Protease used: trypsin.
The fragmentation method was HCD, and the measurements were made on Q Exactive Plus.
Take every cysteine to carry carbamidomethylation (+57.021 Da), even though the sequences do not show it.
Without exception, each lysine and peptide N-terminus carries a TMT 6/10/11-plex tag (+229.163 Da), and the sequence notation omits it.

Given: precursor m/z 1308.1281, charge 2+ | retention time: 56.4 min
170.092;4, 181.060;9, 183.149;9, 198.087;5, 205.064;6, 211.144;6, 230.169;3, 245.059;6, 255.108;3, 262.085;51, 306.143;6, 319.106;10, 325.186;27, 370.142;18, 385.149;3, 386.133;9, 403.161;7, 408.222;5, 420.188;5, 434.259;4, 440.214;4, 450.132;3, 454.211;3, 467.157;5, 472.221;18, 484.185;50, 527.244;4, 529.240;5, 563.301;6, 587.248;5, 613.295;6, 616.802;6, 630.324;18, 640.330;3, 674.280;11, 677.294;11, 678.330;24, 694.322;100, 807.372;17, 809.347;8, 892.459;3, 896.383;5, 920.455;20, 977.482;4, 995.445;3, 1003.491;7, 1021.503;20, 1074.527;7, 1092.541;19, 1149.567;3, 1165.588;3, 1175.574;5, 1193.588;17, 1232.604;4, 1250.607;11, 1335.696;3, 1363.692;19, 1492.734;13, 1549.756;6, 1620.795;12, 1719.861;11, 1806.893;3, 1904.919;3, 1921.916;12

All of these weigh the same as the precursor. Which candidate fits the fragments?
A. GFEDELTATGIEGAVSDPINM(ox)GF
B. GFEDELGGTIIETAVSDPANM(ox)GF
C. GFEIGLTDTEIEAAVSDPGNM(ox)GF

Choice A (GFEDELTATGIEGAVSDPINM(ox)GF).

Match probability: 99%
Peak assignments:
183.149  int. PI-CO
205.064  int. M(ox)G
211.144  int. PI
230.169  whole tag
262.085  int. NM(ox)
306.143  y3-CH4SO
319.106  int. NM(ox)G
325.186  int. PIN
370.142  y3
420.188  y4-CH4SO
434.259  b2
440.214  int. DPIN
467.157  y4-NH3
472.221  int. PINM(ox)
484.185  y4
529.240  int. PINM(ox)G
563.301  b3
630.324  y6-CH4SO
677.294  y6-NH3
678.330  b4
694.322  y6
807.372  b5
809.347  y7
892.459  a6
896.383  y8
920.455  b6
995.445  y9
1003.491  b7-H2O
1021.503  b7
1074.527  b8-H2O
1092.541  b8
1165.588  a9
1175.574  b9-H2O
1193.588  b9
1232.604  b10-H2O
1250.607  b10
1335.696  a11
1363.692  b11
1492.734  b12
1549.756  b13
1620.795  b14
1719.861  b15
1806.893  b16
1921.916  b17